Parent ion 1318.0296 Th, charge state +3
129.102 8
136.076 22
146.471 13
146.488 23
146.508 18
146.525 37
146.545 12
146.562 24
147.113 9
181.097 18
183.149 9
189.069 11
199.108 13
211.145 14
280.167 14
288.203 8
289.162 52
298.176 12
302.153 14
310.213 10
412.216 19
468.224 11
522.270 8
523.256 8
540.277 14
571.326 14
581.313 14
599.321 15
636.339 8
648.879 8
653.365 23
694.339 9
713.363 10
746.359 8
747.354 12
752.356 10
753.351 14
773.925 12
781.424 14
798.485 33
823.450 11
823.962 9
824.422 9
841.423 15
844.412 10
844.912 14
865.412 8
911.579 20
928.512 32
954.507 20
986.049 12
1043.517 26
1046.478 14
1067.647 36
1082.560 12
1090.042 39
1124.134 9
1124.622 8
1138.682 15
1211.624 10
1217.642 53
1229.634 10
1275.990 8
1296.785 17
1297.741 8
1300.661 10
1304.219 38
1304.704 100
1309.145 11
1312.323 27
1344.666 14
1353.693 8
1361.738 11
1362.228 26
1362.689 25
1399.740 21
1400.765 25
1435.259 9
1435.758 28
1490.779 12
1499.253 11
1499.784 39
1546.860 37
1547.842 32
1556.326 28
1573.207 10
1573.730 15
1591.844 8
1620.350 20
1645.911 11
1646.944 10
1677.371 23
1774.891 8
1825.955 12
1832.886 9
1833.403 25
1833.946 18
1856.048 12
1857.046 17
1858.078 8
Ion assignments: y1-H2O (129.102), Imm-Y (136.076), y1 (147.113), internal-PT-H2O (181.097), internal-IP-CO (183.149), b2 (189.069), internal-PT (199.108), internal-IP (211.145), internal-PTV-H2O (280.167), internal-PTV (298.176), b3 (302.153), internal-PLV (310.213), internal-PTVNGA (540.277), a6 (571.326), b6-H2O (581.313), b6 (599.321), y13²⁺ (648.879), b7 (713.363), b8-NH3 (753.351), y15²⁺ (773.925), y7 (798.485), y16²⁺ (823.450), b9 (841.423), y8 (911.579), y18²⁺ (928.512), b10 (954.507), y19²⁺ (986.049), y10 (1067.647), b11 (1082.560), y21²⁺ (1124.134), y11 (1138.682), b12-H2O (1211.624), y34³⁺ (1217.642), b12 (1229.634), y13 (1296.785), y24²⁺ (1304.704), p-NH3³⁺ (1312.323), b13 (1344.666), y25-NH3²⁺ (1353.693), y25²⁺ (1362.228), y26²⁺ (1435.758), y27-H2O²⁺ (1490.779), y27²⁺ (1499.784), y15 (1546.860), y28²⁺ (1556.326), y29²⁺ (1591.844), y30²⁺ (1620.350), y16 (1645.911), y31²⁺ (1677.371), y34²⁺ (1825.955), y18 (1856.048), y18 13C (1857.046)
Proposed sequence: MGIPTVNGAIQFDPTYIYN[+0.9840]PLVFCGTAGVIPRGDILK - 80%

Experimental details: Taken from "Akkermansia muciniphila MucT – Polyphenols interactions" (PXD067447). Material from Akkermansia muciniphila ATCC BAA-835 was analysed. Sample conditions: strain: MucT (ATCC BAA-835); material: cells; medium: basal medium; treatment: vehicle control; time: 12 h. Digestion of the proteins employed trypsin. Acquisition details: instrument Orbitrap Exploris 480, fragmentation HCD.